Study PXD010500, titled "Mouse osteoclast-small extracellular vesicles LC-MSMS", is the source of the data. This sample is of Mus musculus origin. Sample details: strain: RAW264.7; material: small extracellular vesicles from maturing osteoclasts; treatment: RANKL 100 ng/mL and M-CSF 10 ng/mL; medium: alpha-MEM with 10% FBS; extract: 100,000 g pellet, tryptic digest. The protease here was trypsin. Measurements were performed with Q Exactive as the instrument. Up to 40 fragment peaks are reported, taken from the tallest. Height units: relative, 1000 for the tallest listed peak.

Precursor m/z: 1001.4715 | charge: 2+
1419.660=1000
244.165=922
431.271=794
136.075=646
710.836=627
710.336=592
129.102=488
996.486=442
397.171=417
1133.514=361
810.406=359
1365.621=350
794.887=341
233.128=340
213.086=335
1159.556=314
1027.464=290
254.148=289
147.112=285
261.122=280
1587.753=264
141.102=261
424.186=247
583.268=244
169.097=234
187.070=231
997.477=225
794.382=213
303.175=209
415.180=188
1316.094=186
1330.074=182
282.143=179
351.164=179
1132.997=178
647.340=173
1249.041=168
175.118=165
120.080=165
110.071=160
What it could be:
1) EGIDPAPYYWYTDQRK (confidence 0.99)
Modified residues: none
Theoretical neutral mass: 2000.9268 Da
Error: +0.8 ppm
Explained intensity: 70%
Bonds covered: 9 of 15
Neutral mass: 2000.928 Da
Labelled peaks: y1-18 = 129.10 | immonium Y = 136.08 | internal PA-28 = 141.10 | y1 = 147.11 | internal PA = 169.10 | b2 = 187.07 | internal DP = 213.09 | internal PY-28 = 233.13 | internal PY = 261.12 | b3-18 = 282.14 | b4-18 = 397.17 | b4 = 415.18 | internal PYY = 424.19 | y3 = 431.27 | b6 = 583.27 | y5 = 647.34 | y10(2+) = 710.34 | y10(2+)+i = 710.84 | y12(2+) = 794.38 | y12(2+)+i = 794.89 | y6 = 810.41 | y7 = 996.49 | y8 = 1159.56 | y10 = 1419.66 | y12 = 1587.75